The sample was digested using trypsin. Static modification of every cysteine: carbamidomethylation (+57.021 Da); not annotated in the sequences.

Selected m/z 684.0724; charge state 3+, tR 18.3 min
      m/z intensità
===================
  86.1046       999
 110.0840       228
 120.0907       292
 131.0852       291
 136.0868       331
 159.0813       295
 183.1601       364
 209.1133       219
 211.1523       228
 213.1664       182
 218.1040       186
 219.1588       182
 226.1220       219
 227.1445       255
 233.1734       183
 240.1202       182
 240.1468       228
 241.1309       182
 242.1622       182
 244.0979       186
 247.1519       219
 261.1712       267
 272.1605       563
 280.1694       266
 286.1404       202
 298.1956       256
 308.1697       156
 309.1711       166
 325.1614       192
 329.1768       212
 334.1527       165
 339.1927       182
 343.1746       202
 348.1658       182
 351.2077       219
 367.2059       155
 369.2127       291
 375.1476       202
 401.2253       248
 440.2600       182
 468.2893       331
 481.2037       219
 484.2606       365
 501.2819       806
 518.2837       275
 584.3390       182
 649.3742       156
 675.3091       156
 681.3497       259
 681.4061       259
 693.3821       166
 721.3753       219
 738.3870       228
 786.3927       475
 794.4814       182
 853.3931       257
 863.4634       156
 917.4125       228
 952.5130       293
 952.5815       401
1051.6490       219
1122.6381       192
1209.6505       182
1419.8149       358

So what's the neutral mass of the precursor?
2049.195 Da = 3 × (m/z − 1.00728).

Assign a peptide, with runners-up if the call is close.
SALFVLPLSAVSALNVHALK - secure, 99%

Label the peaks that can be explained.
131.0852: a_2
159.0813: b_2
272.1605: b_3
308.1697: internal-VHA
329.1768: internal-AVSA
369.2127: internal-PLSA
401.2253: b_4-H2O
468.2893: y_4
518.2837: b_5
681.4061: y_6
794.4814: y_7
952.5130: b_19++
952.5815: y_9
1051.6490: y_10
1122.6381: y_11
1209.6505: y_12
1419.8149: y_14